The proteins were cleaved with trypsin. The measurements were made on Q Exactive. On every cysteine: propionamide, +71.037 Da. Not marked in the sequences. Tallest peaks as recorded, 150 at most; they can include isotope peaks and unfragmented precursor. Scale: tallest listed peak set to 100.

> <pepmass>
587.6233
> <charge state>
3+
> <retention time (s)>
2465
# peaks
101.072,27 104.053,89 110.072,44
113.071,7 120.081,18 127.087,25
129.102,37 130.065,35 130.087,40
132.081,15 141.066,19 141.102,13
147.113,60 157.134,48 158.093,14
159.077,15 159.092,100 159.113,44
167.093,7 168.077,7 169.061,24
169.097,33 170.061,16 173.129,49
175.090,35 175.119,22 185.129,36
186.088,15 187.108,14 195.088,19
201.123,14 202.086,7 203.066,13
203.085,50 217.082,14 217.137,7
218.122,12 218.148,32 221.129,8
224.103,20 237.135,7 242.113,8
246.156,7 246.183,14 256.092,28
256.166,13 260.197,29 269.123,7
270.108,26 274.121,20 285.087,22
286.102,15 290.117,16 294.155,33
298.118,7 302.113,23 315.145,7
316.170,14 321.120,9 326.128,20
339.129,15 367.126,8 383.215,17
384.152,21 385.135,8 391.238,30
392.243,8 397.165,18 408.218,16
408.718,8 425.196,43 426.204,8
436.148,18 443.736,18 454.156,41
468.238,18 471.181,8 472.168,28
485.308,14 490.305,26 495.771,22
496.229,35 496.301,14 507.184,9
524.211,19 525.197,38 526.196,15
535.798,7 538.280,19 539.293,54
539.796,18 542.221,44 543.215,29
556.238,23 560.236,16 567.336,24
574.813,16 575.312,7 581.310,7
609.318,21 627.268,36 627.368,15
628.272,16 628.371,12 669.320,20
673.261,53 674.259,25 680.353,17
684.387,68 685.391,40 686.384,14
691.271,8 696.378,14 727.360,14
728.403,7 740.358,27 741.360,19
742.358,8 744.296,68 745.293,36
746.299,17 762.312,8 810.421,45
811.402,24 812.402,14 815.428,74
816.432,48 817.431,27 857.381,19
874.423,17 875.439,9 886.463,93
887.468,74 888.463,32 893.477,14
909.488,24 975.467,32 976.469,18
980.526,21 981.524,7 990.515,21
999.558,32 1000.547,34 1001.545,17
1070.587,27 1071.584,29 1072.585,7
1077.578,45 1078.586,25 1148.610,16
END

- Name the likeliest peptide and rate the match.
  1. QGTDSAMALAMGHVMLK (confidence 99%)

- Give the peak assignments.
  y8 (886.463); Imm-M (104.053); y8 M+1 (887.468); y7 (815.428); b8-H2O (744.296); y6 (684.387); y1 (147.113); b7-H2O (673.261); y7 M+1 (816.432); b6-H2O (542.221); Imm-H (110.072); internal MGHV (425.196); y6 M+1 (685.391); y1-NH3 (130.087); y1-H2O (129.102); b8-H2O M+1 (745.293); internal GHV (294.155); y9 (999.558); y8 M+2 (888.463); y3 (391.238); y2 (260.197); y10 M+1 (1071.584); b5-NH3 (472.168); y10 (1070.587); y7 M+2 (817.431); a1 (101.072); y4 (490.305); b3-NH3 (270.108); b7-H2O M+1 (674.259); b2-NH3 (169.061); b4-H2O (384.152); internal AMA (274.121); internal MGH (326.128); b9-H2O (857.381); y8++ (443.736); internal AMGH (397.165); y13++ (680.353); b8-H2O M+2 (746.299); b6 (560.236); y7++ (408.218); internal SAM (290.117); b2 (186.088); y5 (627.368); a2 (158.093); internal MAL (316.170); internal ALA (256.166); y5 M+1 (628.371); b4-NH3 (385.135); internal MGHV M+1 (426.204); b8 (762.312); y7++ M+1 (408.718); y3 M+1 (392.243); b7 (691.271); b5-H2O (471.181); y10 M+2 (1072.585); b3-H2O (269.123); b2-H2O (168.077); y10++ (535.798)

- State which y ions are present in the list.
  y1, y2, y3, y4, y5, y6, y7, y8, y9, y10 and y13.

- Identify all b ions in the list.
  b2, b6, b7 and b8.

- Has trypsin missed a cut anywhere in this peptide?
  The peptide contains none.